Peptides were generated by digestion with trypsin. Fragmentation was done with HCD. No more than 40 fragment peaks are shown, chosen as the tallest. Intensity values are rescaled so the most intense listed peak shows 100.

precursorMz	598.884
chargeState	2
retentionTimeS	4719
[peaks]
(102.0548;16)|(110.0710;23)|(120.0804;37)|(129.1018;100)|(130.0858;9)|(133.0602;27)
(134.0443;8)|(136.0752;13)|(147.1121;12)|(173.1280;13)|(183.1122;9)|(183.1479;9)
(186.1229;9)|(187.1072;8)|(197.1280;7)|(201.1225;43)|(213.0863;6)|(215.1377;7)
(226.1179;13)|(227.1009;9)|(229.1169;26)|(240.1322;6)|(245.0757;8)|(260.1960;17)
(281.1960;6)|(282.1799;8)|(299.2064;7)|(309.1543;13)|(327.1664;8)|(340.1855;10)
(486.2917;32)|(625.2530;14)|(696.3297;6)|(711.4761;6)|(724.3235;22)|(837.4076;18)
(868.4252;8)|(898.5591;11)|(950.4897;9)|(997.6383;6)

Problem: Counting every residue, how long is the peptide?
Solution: Length: 11 residues.

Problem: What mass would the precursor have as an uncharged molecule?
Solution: The calculation (m/z − 1.00728) × 2 returns 1195.753 Da.

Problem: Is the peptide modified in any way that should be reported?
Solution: No modifications to list.

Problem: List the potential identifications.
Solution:
1. KAVSLVLPELK (prob. 99%)

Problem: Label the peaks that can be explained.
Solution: [(102.0548, "imm. E"), (129.1018, "y(1)-H2O"), (130.0858, "y(1)-NH3"), (147.1121, "y(1)"), (183.1122, "b(2)-NH3"), (260.1960, "y(2)"), (281.1960, "b(3)-H2O"), (282.1799, "b(3)-NH3"), (299.2064, "b(3)"), (486.2917, "y(4)"), (711.4761, "b(7)"), (898.5591, "y(8)")]